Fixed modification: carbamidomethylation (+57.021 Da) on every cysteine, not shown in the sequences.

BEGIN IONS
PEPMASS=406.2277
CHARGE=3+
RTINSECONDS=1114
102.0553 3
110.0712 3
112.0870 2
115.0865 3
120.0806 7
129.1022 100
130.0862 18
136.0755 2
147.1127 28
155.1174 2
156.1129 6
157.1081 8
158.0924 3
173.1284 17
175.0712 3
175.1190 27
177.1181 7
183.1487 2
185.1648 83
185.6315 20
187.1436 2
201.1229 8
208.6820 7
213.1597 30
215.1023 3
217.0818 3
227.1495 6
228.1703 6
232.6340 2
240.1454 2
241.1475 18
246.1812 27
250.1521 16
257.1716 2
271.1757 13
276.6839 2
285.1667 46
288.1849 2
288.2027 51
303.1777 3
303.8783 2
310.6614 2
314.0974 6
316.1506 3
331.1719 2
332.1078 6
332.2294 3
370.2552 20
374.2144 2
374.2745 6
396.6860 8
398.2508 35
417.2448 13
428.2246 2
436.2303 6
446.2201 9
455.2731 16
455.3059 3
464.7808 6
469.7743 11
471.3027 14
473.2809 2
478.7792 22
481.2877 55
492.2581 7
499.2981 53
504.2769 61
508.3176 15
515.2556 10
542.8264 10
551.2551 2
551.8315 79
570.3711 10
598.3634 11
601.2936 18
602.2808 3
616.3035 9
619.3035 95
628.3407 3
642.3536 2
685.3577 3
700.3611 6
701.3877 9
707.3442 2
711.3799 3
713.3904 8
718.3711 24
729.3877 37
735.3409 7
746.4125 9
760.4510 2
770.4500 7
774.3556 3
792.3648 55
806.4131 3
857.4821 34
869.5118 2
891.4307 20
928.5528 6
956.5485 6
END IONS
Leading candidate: RQITVDSEIR
Match confidence: 99%
PTMs: none | Elemental formula: C50H89N17O18 | Precursor mass error: +3.4 ppm | Matched intensity: 42% | Protein's organism: Homo sapiens
Identified fragments: 102.0553 = imm. E | 112.0870 = imm. R-NH3 | 157.1081 = y1-H2O | 158.0924 = y1-NH3 | 175.1190 = y1 | 241.1475 = b4-H2O^2 | 250.1521 = b4^2 | 257.1716 = a2 | 271.1757 = y2-NH3 | 285.1667 = b2 | 288.2027 = y2 | 314.0974 = int DSE-H2O | 316.1506 = int TVD | 332.1078 = int DSE | 370.2552 = a3 | 398.2508 = b3 | 417.2448 = y3 | 471.3027 = a4 | 481.2877 = b4-H2O | 499.2981 = b4 | 504.2769 = y4 | 570.3711 = a5 | 598.3634 = b5 | 601.2936 = y5-H2O | 602.2808 = y5-NH3 | 619.3035 = y5 | 700.3611 = y6-H2O | 713.3904 = b6 | 718.3711 = y6
Likely interfering peptide: LSVRGDTIKVK [z=3] - 147.1127 = y1 | 201.1229 = b2 | 246.1812 = y2 | 374.2745 = y3 | 628.3407 = b6 | 729.3877 = b7 | 760.4510 = y7

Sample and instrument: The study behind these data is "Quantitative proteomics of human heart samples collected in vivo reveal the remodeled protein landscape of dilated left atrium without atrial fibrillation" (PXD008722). The sample was prepared from Homo sapiens. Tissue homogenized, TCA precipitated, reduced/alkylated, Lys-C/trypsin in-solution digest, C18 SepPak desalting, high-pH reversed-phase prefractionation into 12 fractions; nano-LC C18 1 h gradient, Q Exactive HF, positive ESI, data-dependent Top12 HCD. The sample: material: right atrium biopsy; clinical group: mitral valve regurgitation; fraction: 6. Cleavage enzyme: trypsin. The method of fragmentation was HCD.